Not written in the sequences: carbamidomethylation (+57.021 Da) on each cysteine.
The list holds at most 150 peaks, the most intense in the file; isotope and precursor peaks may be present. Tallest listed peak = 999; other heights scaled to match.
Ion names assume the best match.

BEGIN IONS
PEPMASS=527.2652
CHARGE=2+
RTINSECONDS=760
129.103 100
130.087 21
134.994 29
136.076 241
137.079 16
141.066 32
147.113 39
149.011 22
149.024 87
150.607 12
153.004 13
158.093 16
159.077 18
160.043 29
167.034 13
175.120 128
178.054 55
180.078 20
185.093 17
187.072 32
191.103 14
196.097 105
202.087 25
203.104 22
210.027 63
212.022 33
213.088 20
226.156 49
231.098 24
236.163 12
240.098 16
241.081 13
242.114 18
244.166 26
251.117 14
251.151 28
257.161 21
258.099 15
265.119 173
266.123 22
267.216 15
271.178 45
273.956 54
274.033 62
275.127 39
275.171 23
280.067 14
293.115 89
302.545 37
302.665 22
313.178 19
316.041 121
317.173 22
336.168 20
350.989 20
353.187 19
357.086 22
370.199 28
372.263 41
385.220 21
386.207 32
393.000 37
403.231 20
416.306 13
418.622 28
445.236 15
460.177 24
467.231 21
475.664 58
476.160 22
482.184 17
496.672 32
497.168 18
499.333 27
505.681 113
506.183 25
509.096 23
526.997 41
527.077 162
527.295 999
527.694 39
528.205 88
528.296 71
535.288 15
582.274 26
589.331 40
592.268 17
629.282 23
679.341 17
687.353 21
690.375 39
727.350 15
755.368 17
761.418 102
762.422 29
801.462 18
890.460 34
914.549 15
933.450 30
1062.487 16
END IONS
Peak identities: [(147.113, "y1"), (275.171, "y2"), (403.231, "y3"), (589.331, "y5"), (690.375, "y6"), (761.418, "y7"), (890.460, "y8"), (293.115, "b2"), (129.103, "y1-H2O"), (130.087, "y1-NH3"), (257.161, "y2-H2O"), (385.220, "y3-H2O"), (386.207, "y3-NH3"), (265.119, "a2"), (136.076, "immonium Y"), (137.079, "immonium Y 13C"), (266.123, "a2 13C"), (762.422, "y7 13C")]
Call: YEATSVQQK
Confidence: 99%
Modifications: none | Molecular formula: C45H72N12O17 | Mass error: +1.9 ppm | Matched intensity: 22% | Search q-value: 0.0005 | Protein: Torsin-1A-interacting protein 1 (TOR1AIP1, Q5JTV8) | Species: Homo sapiens | Precursor neutral mass: 1052.516 Da | Order not fixed by the main ion series: S5-V6

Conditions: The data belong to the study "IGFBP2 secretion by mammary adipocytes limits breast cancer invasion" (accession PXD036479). Sample species: Homo sapiens. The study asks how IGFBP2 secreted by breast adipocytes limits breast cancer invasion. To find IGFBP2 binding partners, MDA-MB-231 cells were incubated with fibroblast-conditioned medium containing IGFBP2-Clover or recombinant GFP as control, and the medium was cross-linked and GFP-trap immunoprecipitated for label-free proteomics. Sample details: material: conditioned medium; extract: GFP-trap immunoprecipitation after DTBP cross-linking. Proteolysis: trypsin. Fragment spectra were generated by HCD and measured on Q Exactive HF.